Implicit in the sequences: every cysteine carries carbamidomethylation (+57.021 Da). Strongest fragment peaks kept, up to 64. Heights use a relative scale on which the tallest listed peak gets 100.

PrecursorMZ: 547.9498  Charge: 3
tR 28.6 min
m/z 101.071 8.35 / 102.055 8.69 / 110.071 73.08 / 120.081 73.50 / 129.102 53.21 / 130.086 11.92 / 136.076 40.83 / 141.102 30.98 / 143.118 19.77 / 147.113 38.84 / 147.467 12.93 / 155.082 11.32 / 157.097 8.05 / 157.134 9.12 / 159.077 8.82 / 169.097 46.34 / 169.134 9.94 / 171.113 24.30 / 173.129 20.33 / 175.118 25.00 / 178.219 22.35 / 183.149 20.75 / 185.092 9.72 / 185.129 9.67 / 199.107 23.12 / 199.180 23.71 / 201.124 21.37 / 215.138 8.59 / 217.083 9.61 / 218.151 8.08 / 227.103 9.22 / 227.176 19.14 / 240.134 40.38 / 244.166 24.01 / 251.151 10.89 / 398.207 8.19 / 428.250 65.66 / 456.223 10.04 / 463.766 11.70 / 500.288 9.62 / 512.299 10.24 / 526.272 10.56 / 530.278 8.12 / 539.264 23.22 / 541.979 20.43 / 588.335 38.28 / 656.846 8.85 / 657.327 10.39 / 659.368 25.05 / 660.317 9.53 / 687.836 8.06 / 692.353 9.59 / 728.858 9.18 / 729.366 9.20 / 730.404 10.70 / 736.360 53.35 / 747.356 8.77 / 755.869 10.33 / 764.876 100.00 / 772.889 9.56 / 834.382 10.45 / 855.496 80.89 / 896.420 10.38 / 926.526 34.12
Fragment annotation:
m/z 147.113: y_1 +K
m/z 244.166: y_2 +P
m/z 251.151: y_5^2 +IGS
m/z 588.335: y_6 +S
m/z 659.368: y_7 +A
m/z 730.404: y_8 +A
m/z 687.836: y_14^2
m/z 736.360: y_15^2 +P
m/z 764.876: y_16^2 +G
m/z 171.113: b_2 +IG
m/z 129.102: y_1-H2O
m/z 130.086: y_1-NH3
m/z 157.097: y_3-H2O^2
m/z 755.869: y_16-H2O^2
m/z 143.118: a_2
m/z 102.055: imm E
m/z 110.071: imm H
m/z 120.081: imm F
Interpretation: IGPGSHSEFAASIGSPK
Certainty: very likely
Runners-up: none
Modifications: none | Elemental formula: C72H112N20O24 | Calculated mass: 1640.8158 Da | Error: +7.1 ppm | Explained intensity: 41% | Stretches of unproven order: G4-F9, I13-S15

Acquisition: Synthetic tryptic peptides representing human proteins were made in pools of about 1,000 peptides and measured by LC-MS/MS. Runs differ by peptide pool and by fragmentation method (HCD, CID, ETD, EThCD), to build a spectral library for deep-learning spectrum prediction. Recorded for this sample: run type: standard; material: synthetic tryptic peptide pool. Instrument: Orbitrap Fusion ETD; fragmentation: HCD. These are synthetic peptides, not a digest.